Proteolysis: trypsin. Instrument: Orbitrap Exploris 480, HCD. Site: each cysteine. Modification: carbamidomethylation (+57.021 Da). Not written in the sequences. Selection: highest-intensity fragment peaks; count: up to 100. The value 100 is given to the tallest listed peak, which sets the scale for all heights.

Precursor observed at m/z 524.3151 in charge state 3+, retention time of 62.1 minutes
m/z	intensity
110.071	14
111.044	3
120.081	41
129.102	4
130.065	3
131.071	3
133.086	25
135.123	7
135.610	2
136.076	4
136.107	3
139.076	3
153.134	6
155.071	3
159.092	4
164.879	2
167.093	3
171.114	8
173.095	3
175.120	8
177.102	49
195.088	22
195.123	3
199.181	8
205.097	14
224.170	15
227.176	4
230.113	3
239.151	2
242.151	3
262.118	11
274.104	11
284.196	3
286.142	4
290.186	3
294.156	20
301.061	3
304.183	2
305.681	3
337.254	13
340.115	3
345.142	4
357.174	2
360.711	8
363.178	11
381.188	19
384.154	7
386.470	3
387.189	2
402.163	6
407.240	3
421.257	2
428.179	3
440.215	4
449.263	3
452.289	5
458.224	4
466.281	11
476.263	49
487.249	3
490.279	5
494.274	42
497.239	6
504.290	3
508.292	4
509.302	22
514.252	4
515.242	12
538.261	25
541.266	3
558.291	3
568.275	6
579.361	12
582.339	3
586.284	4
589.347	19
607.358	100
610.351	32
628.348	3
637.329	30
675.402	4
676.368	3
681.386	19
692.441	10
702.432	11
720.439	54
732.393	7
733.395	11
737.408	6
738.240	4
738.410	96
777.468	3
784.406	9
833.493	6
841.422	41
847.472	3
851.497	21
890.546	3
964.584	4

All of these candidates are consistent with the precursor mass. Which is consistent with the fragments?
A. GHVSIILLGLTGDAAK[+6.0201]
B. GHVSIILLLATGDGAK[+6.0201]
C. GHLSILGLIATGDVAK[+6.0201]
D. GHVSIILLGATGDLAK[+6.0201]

Option D, GHVSIILLGATGDLAK[+6.0201]. Matched b and y ions per candidate: 14 for A, 12 for B, 4 for C and 19 for D.

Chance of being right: 0.99
Peak assignments:
y1: 153.13
y2: 224.17
y3: 337.25
y4: 452.29
y5: 509.30
y6: 610.35
y6++: 305.68
y7: 681.39
y8: 738.41
y9: 851.50
y10: 964.58
b2: 195.09
b3: 294.16
b4: 381.19
b5: 494.27
b6: 607.36
b6++: 304.18
b7: 720.44
b9: 890.55
y1-H2O: 135.12
y1-NH3: 136.11
y9-H2O: 833.49
b4-H2O: 363.18
b5-H2O: 476.26
b6-H2O: 589.35
b7-H2O: 702.43
a2: 167.09
a5: 466.28
a6: 579.36
LG internal: 171.11
II-CO internal: 199.18
II internal: 227.18
GAT internal: 230.11
LGA internal: 242.15
TGD internal: 274.10
LLG internal: 284.20
GDL internal: 286.14
ATGD internal: 345.14
TGDL internal: 387.19
Imm-H: 110.07